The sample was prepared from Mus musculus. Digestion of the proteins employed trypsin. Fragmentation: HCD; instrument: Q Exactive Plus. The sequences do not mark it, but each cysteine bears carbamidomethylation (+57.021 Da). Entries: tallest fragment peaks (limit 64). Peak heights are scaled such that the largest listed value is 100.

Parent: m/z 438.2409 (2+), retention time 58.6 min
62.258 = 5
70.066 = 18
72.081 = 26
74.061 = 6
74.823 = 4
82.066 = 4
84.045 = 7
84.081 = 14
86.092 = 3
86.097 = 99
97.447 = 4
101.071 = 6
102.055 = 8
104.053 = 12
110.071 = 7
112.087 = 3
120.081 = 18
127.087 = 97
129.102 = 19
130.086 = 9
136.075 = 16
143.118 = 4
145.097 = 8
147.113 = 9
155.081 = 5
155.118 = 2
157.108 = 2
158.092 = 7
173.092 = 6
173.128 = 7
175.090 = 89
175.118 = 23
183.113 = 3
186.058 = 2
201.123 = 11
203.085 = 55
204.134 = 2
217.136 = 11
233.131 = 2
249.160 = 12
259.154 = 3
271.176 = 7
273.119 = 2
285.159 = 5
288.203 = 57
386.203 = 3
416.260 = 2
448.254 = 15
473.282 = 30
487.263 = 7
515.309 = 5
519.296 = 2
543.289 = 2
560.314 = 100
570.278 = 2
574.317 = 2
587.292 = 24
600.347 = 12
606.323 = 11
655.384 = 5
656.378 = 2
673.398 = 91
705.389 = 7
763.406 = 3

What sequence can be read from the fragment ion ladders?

Converting the precursor at m/z 438.2409 (2+) to neutral mass gives 874.467 Da.

y series from the C-terminal end, starting value H2O + H+ (19.018):
y1 175.118: +156.100 = R
y2 288.203: +113.085 = L/I
y3 416.260: +128.057 = Q
y4 473.282: +57.022 = G
y5 560.314: +87.032 = S
y6 673.398: +113.084 = L/I
Whole peptide (MH+) minus the last y ion: 202.08 = a gap that may be A + M, or D + S, or T + T (this step gives no order)

What the steps support is {202.08}LSGQLR; they leave the rest open. L stands for leucine or isoleucine, which have the same mass.

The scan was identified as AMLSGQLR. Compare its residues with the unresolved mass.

AM weighs 202.078, for the gap of 202.08.
Peptide mass: 874.469 Da (calculated).

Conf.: 95%
Ions assigned: 84.05 is imm. Q-NH3; 86.10 is imm. L/I; 101.07 is imm. Q; 104.05 is imm. M; 112.09 is imm. R-NH3; 157.11 is y1-H2O; 158.09 is y1-NH3; 173.13 is LS-CO internal; 175.09 is a2; 175.12 is y1; 183.11 is LS-H2O internal; 201.12 is LS internal; 203.09 is b2; 271.18 is y2-NH3; 273.12 is SGQ internal; 288.20 is y2; 386.20 is LSGQ internal; 416.26 is y3; 473.28 is y4; 543.29 is y5-NH3; 560.31 is y5; 655.38 is y6-H2O; 673.40 is y6